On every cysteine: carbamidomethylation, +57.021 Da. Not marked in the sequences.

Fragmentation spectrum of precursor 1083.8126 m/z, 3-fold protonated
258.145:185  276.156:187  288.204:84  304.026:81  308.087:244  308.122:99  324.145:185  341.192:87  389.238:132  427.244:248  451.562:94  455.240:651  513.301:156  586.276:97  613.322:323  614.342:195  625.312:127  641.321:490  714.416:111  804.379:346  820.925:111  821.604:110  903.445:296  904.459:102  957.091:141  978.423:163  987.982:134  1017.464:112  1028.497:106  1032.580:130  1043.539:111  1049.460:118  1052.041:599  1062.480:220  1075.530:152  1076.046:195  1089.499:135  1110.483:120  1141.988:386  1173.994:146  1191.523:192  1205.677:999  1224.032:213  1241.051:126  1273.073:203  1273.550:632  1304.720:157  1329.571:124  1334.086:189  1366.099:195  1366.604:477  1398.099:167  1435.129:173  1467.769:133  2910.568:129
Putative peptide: AFVHWYVGEGM[Oxidation]EEGEFSEAREDM[Oxidation]AALEK (high)
Precursor mass error: +2.9 ppm | Share of listed intensity explained: 41% | Bond coverage: 7 of 27 | Observed mass: 3248.416 Da
Annotated peaks:
m/z 455.240: b4+
m/z 641.321: b5+
m/z 1366.604: y24-CH4SO++ isotope
m/z 1141.988: y21-CH4SO++
m/z 804.379: b6+
m/z 613.322: a5+
m/z 903.445: b7+
m/z 427.244: a4+
m/z 1062.480: p-CH4SO+++
m/z 1366.099: y24-CH4SO++
m/z 276.156: y2+
m/z 258.145: y2-H2O+
m/z 1398.099: y24++
m/z 513.301: y5-H2O+
m/z 1173.994: y21++
m/z 1089.499: b9+
m/z 389.238: y3+
m/z 586.276: VHWY internal

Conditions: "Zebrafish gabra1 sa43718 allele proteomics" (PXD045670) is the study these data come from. This sample is of Danio rerio origin. Recorded for this sample: material: whole brain homogenate. Protein digestion was performed with trypsin. The mass spectrometer used for acquisition was Q Exactive.